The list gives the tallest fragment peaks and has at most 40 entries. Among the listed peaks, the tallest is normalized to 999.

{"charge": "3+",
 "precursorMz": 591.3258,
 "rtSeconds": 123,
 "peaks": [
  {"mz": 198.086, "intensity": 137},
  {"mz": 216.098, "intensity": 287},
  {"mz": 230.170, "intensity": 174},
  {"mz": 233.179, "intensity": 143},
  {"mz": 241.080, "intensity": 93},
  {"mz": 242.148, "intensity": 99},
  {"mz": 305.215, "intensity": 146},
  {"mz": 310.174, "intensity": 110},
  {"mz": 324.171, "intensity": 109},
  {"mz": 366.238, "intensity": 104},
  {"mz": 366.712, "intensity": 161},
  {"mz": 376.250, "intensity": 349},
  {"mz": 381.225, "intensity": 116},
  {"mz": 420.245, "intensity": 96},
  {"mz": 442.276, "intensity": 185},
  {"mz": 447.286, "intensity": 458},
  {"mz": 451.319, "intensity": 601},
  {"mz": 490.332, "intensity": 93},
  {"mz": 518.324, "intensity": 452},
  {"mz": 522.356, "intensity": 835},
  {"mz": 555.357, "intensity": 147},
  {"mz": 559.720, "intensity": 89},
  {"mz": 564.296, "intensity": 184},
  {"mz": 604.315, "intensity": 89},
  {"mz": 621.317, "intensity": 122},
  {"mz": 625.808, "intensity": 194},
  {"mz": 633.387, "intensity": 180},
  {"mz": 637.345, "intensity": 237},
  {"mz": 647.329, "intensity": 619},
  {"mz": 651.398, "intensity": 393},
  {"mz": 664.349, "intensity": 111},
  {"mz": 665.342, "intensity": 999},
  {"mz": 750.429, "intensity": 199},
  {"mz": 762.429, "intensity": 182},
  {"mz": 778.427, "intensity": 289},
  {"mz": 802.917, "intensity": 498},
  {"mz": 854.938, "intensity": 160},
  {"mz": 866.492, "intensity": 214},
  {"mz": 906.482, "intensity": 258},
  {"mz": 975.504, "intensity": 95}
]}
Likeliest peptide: (+304.21)-DSGTLQSQEAK(+304.21) 99%
Molecular formula: C62[13C]14H128N16[15N]4O27; Precursor mass error: -3.0 ppm; Backbone bonds with an ion: 8 of 10; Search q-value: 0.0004; Observed mass: 1770.956 Da
Assigned peaks:
m/z 665.342: b4
m/z 522.356: y2
m/z 647.329: b4-H2O
m/z 451.319: y1
m/z 651.398: y3
m/z 778.427: b5
m/z 216.098: internal QS
m/z 906.482: b6
m/z 637.345: a4
m/z 866.492: y5
m/z 750.429: a5
m/z 564.296: b3
m/z 762.429: y4-NH3
m/z 633.387: y3-H2O
m/z 305.215: whole tag
m/z 198.086: internal QS-H2O
m/z 381.225: y4-H2O++
m/z 242.148: internal LQ
m/z 420.245: b1
m/z 975.504: b7-H2O

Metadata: Taxon: Homo sapiens. Sample conditions: run type: fraction series; material: spinal cord tissue; extract: high-pH reversed-phase peptide fraction; fraction: 57. Digestion of the proteins employed trypsin. Spectra were recorded on Orbitrap Astral using HCD fragmentation.